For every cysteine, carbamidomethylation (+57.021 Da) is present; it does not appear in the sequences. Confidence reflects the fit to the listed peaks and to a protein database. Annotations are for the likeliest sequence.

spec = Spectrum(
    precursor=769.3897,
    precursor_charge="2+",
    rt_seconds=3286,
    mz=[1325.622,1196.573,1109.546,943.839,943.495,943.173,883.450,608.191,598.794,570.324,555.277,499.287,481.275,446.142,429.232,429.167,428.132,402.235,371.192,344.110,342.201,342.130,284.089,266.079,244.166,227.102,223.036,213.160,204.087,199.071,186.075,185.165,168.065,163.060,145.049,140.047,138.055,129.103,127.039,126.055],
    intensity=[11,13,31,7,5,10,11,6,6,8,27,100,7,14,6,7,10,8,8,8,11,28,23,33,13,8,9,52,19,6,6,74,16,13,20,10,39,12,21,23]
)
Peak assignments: 129.10 y1-H2O+, 185.17 a2+, 213.16 b2+, 227.10 internal PE, 342.13 internal PED, 342.20 b3+, 402.24 y4+, 429.23 b4+, 481.28 y5-H2O+, 499.29 y5+, 555.28 y11++, 570.32 y6+, 598.79 y12++, 883.45 y9+, 1109.55 y11+, 1196.57 y12+, 1325.62 y13+
Top hit: LVESPEDPTAPPSAK (prob. 99%)
Modified residues: none
Formula: C67H108N16O25
Calculated monoisotopic mass: 1536.7672 Da
Backbone bonds with an ion: 7 of 14
Protein's organism: Nematostella vectensis
Measured neutral mass: 1536.765 Da
Order not shown by the fragments: L1-V2, P5-E6, D7-T9, P12-K15

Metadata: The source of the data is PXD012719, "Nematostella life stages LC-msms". Taxon: Nematostella vectensis. The proteins underwent trypsin digestion. MS/MS on Q Exactive, fragmentation by HCD.